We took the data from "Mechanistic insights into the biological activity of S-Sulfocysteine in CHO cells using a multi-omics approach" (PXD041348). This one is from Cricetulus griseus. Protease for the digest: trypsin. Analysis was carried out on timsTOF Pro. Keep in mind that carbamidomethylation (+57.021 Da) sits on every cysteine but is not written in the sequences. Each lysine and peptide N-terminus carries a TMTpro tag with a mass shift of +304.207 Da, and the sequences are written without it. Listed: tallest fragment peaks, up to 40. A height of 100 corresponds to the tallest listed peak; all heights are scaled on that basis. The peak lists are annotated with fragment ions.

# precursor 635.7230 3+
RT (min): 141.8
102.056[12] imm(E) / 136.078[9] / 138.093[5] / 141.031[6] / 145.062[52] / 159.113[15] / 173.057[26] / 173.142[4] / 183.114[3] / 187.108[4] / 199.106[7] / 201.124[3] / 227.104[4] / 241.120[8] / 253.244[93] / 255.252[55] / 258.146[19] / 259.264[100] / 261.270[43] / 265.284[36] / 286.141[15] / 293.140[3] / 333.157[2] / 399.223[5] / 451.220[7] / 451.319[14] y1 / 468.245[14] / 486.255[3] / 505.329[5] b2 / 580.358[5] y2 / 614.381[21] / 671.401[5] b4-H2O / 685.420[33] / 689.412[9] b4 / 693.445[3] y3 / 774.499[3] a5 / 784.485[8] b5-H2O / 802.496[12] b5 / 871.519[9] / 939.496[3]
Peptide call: VTPSLPEALLEK - 0.90
Modified residues: only the fixed ones; Chemical formula: C75[13C]14H151N15[15N]4O25; Monoisotopic mass: 1904.1480 Da; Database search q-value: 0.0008; Measured neutral mass: 1904.147 Da; Residues the ladder does not order: V1-T2, P3-S4, P6-L9